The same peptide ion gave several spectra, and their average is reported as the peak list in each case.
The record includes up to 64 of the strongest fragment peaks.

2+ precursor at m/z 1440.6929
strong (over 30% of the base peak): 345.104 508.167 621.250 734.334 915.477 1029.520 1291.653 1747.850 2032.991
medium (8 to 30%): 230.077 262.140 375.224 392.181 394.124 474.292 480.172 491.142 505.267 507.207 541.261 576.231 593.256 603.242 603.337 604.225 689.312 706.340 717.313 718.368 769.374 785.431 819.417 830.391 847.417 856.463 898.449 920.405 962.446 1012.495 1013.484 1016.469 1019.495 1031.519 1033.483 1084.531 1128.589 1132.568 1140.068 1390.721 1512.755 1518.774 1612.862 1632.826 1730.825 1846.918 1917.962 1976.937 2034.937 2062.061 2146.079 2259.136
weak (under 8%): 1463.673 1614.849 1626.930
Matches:
* NDDYLILDAVN(+0.98)N(+0.98)QVYVNPTNEVIDK (confidence 0.99)
Modifications: deamidation on N11 and deamidation on N12 | Bond coverage: 18 of 24 | Protein: Phosphoenolpyruvate-protein phosphotransferase (ptsI, P08839) | Taxon: Escherichia coli | Residues whose order the peaks leave open: N1-D2, V10-N12, P18-N20, D24-K25
Fragment annotation: 915.477 y8+ | 621.250 b5+ | 1029.520 y9+ | 508.167 b4+ | 1291.653 y11+ | 734.334 b6+ | 345.104 b3+ | 1128.589 y10+ | 1033.483 b9+ | 230.077 b2+ | 593.256 a5+ | 604.225 b5-NH3+ | 603.337 y5+ | 480.172 a4+ | 1390.721 y12+ | 375.224 y3+ | 474.292 y4+ | 392.181 DYL internal | 262.140 y2+ | 1730.825 y15-H2O+ | 717.313 b6-NH3+ | 1012.495 y9-NH3+ | 1518.774 y13+ | 847.417 b7+ | 962.446 b8+ | 706.340 a6+ | 507.207 DDYL internal | 541.261 PTNEV internal | 603.242 b5-H2O+ | 898.449 y8-NH3+ | 819.417 a7+ | 491.142 b4-NH3+ | 394.124 DDY internal | 830.391 b7-NH3+ | 1013.484 y9-NH3+ iso1 | 505.267 DYLI internal

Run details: The origin of the sample is Escherichia coli. Fragment ions were generated by HCD.